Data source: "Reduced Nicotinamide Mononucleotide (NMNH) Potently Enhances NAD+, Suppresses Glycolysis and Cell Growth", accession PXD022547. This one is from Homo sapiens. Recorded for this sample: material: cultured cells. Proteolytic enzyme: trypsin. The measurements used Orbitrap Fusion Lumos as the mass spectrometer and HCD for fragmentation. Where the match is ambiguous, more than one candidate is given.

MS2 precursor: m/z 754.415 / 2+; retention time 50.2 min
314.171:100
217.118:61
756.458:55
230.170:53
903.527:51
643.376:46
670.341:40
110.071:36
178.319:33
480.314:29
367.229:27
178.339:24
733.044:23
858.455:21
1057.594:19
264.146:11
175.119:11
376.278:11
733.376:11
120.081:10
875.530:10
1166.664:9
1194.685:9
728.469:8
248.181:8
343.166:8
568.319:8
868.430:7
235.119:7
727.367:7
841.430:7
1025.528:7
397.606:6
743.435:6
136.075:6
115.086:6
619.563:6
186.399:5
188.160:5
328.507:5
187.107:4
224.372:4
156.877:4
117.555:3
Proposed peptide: [TMT6plex]-HLYLFPGHPPT (99%)
Modifications: a TMT 6/10/11-plex tag on the N-terminus | Elemental formula: C71[13C]4H107N16[15N]O16 | Theoretical neutral mass: 1506.8186 Da | Intensity explained: 63% | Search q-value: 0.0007
Identified fragments:
y2	217.12
y3	314.17
b1	367.23
b2	480.31
b3	643.38
b4	756.46
b5	903.53
b7	1057.59
a4	728.47
a5	875.53
int HP	235.12
imm(H)	110.07
imm(F)	120.08
imm(Y)	136.08
cleaved tag	230.17